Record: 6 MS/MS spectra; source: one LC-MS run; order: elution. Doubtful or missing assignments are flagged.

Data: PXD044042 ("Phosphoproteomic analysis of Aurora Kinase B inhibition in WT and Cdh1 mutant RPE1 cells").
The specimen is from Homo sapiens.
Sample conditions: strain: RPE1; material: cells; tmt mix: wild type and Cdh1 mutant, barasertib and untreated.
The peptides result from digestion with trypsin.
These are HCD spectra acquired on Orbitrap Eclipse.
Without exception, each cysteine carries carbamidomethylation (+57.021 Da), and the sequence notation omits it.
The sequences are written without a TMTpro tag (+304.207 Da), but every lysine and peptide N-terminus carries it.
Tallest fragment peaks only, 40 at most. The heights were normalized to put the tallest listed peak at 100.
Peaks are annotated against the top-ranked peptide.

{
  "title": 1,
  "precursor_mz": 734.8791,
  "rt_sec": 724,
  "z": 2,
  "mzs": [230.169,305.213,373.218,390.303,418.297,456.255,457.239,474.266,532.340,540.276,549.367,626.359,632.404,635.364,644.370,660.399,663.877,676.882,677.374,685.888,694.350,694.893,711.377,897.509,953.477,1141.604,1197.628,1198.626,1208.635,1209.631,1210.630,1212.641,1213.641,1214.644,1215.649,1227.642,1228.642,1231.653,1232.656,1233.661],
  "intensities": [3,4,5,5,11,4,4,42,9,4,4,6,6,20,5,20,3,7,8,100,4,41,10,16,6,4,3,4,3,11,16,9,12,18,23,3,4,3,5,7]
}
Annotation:
685.888: parent-H3PO4 2+
474.266: y4
660.399: b3
897.509: b6-H3PO4
418.297: b1
711.377: y7-H3PO4
532.340: b2
626.359: b9-H3PO4 2+
953.477: y9-H3PO4
632.404: a3
390.303: a1
457.239: y4-NH3
456.255: y4-H2O
305.213: whole tag
Putative peptide: LNQPGT(+79.97)PTRT - high
Calculated monoisotopic mass: 1467.7407 Da; Precursor mass error: +2.0 ppm; Source protein: Dual specificity mitogen-activated protein kinase kinase 2 (MAP2K2, P36507); Specificity: one end was not made by the enzyme

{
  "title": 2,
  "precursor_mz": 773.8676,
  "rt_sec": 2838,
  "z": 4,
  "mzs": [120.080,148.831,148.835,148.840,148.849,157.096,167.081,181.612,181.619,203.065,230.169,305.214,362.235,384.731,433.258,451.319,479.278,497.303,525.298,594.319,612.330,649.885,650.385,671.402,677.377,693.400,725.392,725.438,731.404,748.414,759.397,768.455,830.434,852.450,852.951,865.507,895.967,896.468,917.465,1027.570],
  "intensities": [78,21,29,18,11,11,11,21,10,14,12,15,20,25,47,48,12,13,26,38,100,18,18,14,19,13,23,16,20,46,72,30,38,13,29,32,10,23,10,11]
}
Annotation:
612.330: b3
120.080: imm(F)
759.397: b4
451.319: y1
594.319: b3-H2O
830.434: b5
525.298: b2
731.404: a4
362.235: b1
650.385: y8-H3PO4 2+ isotope
649.885: y8-H3PO4 2+
305.214: whole tag
203.065: int SD
497.303: a2
693.400: y9-H3PO4 2+
852.450: y12-H3PO4 2+
895.967: y13-H3PO4 2+
917.465: b6
Putative peptide: GYSFASDGDSGTCSPLRHS(+79.97)FQK - fairly high; else GYSFASDGDSGTCS(+79.97)PLRHSFQK - very low
The site of the modification is ambiguous.
Calculated monoisotopic mass: 3091.4356 Da; Precursor mass error: +1.8 ppm; Source protein: Alpha-adducin (ADD1, P35611); Specificity: one end was not made by the enzyme

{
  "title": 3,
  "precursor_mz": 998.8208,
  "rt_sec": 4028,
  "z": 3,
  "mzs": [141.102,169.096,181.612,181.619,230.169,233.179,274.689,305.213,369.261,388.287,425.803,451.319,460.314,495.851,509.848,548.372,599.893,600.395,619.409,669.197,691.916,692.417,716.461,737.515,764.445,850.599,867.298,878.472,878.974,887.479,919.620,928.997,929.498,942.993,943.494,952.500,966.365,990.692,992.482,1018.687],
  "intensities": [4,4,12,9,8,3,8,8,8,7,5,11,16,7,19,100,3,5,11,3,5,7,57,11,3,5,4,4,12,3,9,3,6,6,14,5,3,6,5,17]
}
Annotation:
548.372: y2
737.515: b1
451.319: y1
305.213: whole tag
274.689: y2 2+
369.261: b1 2+
850.599: b2
425.803: b2 2+
878.472: b10-H2O 2+
887.479: b10 2+
Putative peptide: KIPLM(+15.99)LNDS(+79.97)GS(+79.97)AHS(+79.97)MPK - very low; else KIPLMLNDS(+79.97)GS(+79.97)AHS(+79.97)M(+15.99)PK - very low
The site of the modification is ambiguous.

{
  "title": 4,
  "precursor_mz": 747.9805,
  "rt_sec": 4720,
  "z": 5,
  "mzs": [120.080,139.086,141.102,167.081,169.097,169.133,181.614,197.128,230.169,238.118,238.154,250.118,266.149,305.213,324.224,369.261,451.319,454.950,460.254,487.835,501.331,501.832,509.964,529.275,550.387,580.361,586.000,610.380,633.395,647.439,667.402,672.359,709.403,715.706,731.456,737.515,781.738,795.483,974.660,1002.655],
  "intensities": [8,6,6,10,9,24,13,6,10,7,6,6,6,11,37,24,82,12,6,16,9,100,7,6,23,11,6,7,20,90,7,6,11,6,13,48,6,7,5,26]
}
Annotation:
501.832: b4 2+
647.439: y3
451.319: y1
737.515: b1
324.224: y3 2+
1002.655: b4
369.261: b1 2+
169.133: int PV-CO
550.387: y2
633.395: b7-H3PO4 2+
731.456: b9-H3PO4 2+
305.213: whole tag
169.097: int PA
795.483: b10-H3PO4 2+
197.128: int PV
460.254: int PPAPP
266.149: int PPA
141.102: int PA-CO
974.660: a4
Putative peptide: KPPAPPS(+79.97)PVQSQS(+79.97)PSTNWS(+79.97)PAVPVK - low; else KPPAPPS(+79.97)PVQSQSPS(+79.97)TNWS(+79.97)PAVPVK - very low; else KPPAPPS(+79.97)PVQS(+79.97)QSPSTNWS(+79.97)PAVPVK - very low; else KPPAPPS(+79.97)PVQSQSPST(+79.97)NWS(+79.97)PAVPVK - very low
The site of the modification is ambiguous.

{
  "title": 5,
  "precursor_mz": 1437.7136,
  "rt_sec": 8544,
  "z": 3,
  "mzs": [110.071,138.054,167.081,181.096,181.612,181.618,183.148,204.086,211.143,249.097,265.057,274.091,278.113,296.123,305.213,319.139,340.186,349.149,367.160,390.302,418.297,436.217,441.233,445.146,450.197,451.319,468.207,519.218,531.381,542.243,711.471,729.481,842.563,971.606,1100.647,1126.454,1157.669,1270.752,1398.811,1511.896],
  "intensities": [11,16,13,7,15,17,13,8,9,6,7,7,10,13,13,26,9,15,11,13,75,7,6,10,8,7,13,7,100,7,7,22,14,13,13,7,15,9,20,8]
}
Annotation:
531.381: b2
418.297: b1
319.139: y2
729.481: b4
1398.811: b10
1157.669: b8
842.563: b5
183.148: int IP-CO
305.213: whole tag
1100.647: b7
971.606: b6
390.302: a1
110.071: imm(H)
278.113: int NY
340.186: int PLE
211.143: int IP
1270.752: b9
1511.896: b11
265.057: int PS(+79.97)
1126.454: y8
542.243: int PLESD
711.471: b4-H2O
441.233: int PTLE
Putative peptide: IIPTLEEGLQLPS(+79.97)PTATSQLPLESDAVECLNYQHY - low; else IIPTLEEGLQLPSPTATSQLPLES(+79.97)DAVECLNYQHY - very low; else IIPTLEEGLQLPSPTATS(+79.97)QLPLESDAVECLNYQHY - very low; else IIPTLEEGLQLPSPTAT(+79.97)SQLPLESDAVECLNYQHY - very low
The site of the modification is ambiguous.
Source protein: Heterogeneous nuclear ribonucleoprotein K (HNRNPK, P61978)

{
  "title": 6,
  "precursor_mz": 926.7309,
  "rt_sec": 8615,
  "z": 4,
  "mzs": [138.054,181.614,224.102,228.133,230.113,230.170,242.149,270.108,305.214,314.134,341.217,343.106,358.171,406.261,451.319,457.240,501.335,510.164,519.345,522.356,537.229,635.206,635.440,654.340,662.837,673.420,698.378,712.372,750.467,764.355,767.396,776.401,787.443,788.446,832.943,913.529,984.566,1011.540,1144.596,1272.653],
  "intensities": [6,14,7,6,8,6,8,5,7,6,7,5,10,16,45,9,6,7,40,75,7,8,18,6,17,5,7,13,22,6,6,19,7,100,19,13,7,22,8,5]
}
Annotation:
788.446: b5
522.356: y2
451.319: y1
519.345: b2
750.467: y4
1011.540: b8-H3PO4
635.440: y3
406.261: b1
913.529: y5
358.171: int TQQ
457.240: int VTQQ
635.206: int PGS(+79.97)PTD
242.149: int QL
1144.596: y7
230.113: int TQ
341.217: int VQL
984.566: y6
305.214: whole tag
510.164: int CAYD
654.340: int PTDVQL
228.133: int VQ
501.335: b2-H2O
314.134: int PTD
1272.653: y8
673.420: b4
270.108: int PGD
Putative peptide: TLPGDPGS(+79.97)PTDVQLVTQQVIQCAYDIAK picked at isotope +1 - fairly high
Calculated monoisotopic mass: 3701.8873 Da; Source protein: ARF GTPase-activating protein GIT2 (GIT2, Q14161)